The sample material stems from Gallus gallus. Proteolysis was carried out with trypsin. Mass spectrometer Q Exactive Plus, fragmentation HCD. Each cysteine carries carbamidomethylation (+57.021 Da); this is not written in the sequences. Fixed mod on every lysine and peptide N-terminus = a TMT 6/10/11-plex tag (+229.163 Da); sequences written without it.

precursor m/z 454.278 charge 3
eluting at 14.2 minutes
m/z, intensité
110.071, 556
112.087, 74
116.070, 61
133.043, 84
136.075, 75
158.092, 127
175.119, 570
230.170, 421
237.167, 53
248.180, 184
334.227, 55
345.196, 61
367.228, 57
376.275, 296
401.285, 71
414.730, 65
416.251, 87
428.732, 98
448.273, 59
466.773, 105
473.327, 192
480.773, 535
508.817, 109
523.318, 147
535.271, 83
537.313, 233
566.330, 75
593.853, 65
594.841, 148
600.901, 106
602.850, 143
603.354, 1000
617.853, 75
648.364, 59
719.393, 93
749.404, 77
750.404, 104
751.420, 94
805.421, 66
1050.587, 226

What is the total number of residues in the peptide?
7 amino acid residues.

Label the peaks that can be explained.
mz,ion
112.09,imm(R-17)
158.09,y1-17
175.12,y1
230.17,cleaved tag
345.20,b1
401.29,y3
416.25,b3^2
448.27,precursor-18^3
480.77,b4^2
508.82,y6^2
537.31,b5^2
593.85,b6^2

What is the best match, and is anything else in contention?
DKEEIIR
Assignment confidence: 98%

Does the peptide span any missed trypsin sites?
The count is 1, after K2.